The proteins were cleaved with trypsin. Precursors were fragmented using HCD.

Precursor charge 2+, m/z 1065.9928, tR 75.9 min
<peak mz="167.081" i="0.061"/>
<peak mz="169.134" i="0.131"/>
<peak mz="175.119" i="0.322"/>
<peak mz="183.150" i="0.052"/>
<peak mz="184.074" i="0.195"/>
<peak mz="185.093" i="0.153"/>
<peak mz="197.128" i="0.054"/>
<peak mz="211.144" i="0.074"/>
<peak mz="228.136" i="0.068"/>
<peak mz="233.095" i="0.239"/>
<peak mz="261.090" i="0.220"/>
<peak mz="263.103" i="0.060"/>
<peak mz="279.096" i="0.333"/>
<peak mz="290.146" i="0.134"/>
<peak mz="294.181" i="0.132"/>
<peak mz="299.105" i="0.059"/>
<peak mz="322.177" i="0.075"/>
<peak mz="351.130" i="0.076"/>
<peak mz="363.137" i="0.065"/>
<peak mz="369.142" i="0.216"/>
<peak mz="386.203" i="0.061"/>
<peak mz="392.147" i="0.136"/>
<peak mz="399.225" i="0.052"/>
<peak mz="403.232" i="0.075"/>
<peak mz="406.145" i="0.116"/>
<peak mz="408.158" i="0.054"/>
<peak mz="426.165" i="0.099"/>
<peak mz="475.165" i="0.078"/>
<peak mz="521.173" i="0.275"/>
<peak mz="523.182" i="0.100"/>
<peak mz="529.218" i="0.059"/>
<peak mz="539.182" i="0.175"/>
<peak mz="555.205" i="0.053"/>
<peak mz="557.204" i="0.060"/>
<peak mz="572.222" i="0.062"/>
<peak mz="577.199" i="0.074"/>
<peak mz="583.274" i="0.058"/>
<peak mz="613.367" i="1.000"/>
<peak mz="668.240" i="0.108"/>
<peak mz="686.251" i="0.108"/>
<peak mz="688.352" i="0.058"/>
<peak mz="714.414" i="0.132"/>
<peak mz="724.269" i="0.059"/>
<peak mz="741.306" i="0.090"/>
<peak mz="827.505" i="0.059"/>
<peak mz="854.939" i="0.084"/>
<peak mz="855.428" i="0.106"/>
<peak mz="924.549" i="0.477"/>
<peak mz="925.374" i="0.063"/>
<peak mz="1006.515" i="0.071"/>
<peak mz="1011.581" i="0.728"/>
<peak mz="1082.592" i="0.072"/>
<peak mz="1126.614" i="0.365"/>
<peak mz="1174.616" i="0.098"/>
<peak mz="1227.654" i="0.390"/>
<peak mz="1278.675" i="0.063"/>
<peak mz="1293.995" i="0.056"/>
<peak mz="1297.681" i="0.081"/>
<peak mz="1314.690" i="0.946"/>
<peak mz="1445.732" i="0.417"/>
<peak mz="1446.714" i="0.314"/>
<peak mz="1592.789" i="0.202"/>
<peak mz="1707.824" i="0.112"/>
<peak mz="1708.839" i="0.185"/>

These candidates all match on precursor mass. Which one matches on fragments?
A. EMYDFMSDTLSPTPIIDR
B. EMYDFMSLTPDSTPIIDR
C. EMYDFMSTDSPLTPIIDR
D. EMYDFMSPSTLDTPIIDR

C
The b and y ions that match come to 14 for A, 13 for B, 17 for C and 13 for D.

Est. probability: 0.99
Marked peaks: 167.081 (int. SP-18) | 175.119 (y1) | 183.150 (int. PL-28) | 185.093 (int. SP) | 211.144 (int. PL) | 233.095 (a2) | 261.090 (b2) | 263.103 (int. DF) | 279.096 (int. YD) | 290.146 (y2) | 386.203 (y3-17) | 399.225 (int. SPLT) | 403.232 (y3) | 406.145 (b3-18) | 426.165 (int. YDF) | 521.173 (b4-18) | 539.182 (b4) | 557.204 (int. MYDF) | 613.367 (y5) | 668.240 (b5-18) | 686.251 (b5) | 714.414 (y6) | 827.505 (y7) | 924.549 (y8) | 1011.581 (y9) | 1126.614 (y10) | 1227.654 (y11) | 1297.681 (y12-17) | 1314.690 (y12) | 1445.732 (y13) | 1592.789 (y14) | 1707.824 (y15) | 1708.839 (y15 M+1)